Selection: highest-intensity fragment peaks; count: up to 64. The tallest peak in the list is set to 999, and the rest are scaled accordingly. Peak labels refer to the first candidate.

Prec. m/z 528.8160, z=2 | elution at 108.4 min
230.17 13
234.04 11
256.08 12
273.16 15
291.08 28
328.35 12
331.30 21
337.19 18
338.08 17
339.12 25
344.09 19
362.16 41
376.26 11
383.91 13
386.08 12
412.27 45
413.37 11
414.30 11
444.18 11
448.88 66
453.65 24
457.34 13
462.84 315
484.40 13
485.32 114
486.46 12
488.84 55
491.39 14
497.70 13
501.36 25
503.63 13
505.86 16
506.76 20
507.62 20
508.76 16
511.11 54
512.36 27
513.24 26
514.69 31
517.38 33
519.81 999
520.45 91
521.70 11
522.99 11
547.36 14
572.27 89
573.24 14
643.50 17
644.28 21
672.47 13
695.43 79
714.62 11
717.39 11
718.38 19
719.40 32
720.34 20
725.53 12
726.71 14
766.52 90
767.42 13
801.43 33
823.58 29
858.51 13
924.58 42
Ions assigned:
291.08: y3
362.16: y4
572.27: y6
485.32: b3
695.43: b5
766.52: b6
823.58: b7
924.58: b8
519.81: prec-H2O^2+
486.46: b3 isotope
573.24: y6 isotope
767.42: b6 isotope
Sequence: [TMT6plex]-GVVPLAGTN (0.99)
PTMs: a TMT 6/10/11-plex tag on the N-terminus | Calculated monoisotopic mass: 1055.6178 Da | Mass error: -0.3 ppm | Measured neutral mass: 1055.617 Da | Specificity: one end was not made by the enzyme | Order not fixed by the main ion series: G1-V3, P4-L5

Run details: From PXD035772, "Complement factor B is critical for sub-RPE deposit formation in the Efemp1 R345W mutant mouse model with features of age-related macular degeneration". Sample species: Mus musculus. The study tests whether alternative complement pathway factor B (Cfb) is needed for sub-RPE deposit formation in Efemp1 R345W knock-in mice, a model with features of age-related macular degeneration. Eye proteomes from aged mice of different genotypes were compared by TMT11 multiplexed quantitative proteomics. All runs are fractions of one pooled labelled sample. Proteolysis: trypsin. Data were collected with CID fragmentation on Orbitrap Fusion Lumos. Fragment tolerance: 0.5 m/z.